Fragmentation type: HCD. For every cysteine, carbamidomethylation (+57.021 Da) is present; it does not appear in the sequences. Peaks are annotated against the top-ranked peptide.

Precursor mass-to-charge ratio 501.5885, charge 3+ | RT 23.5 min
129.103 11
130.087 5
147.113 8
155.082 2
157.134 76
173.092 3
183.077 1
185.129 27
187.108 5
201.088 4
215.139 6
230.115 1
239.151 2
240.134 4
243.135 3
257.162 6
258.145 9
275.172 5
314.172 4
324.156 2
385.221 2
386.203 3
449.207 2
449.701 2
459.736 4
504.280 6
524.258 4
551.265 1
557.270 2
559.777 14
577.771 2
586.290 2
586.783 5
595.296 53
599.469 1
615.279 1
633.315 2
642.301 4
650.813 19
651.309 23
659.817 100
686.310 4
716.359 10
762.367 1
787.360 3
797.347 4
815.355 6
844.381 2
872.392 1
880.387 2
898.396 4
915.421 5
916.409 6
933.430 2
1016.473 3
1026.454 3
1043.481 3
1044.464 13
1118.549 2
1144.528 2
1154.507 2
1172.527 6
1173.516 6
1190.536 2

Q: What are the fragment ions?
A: y1 +K at 147.113 | y2 +Q at 275.172 | y4 +TQ at 504.280 | y6 +EE at 762.367 | y7^2 +R at 459.736 | y8^2 +E at 524.258 | y9 +A at 1118.549 | y9^2 at 559.777 | y10^2 +A at 595.296 | y11^2 +E at 659.817 | y12^2 +L at 716.359 | b2 +AL at 185.129 | b3 +E at 314.172 | y1-H2O at 129.103 | y1-NH3 at 130.087 | y2-H2O at 257.162 | y2-NH3 at 258.145 | y3-H2O at 385.221 | y3-NH3 at 386.203 | y9-NH3^2 at 551.265 | y10-H2O^2 at 586.290 | y10-NH3^2 at 586.783 | y11-H2O^2 at 650.813 | y11-NH3^2 at 651.309 | a2 at 157.134 | int EA-CO at 173.092 | int EA-H2O at 183.077 | int EA at 201.088 | int LE-CO at 215.139 | int TQ at 230.115 | int LE at 243.135

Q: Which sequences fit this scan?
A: ALEAAEREETQQK, 0.99

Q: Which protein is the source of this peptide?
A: Homer protein homolog 3 (HOMER3, Q9NSC5), residues 284 to 296.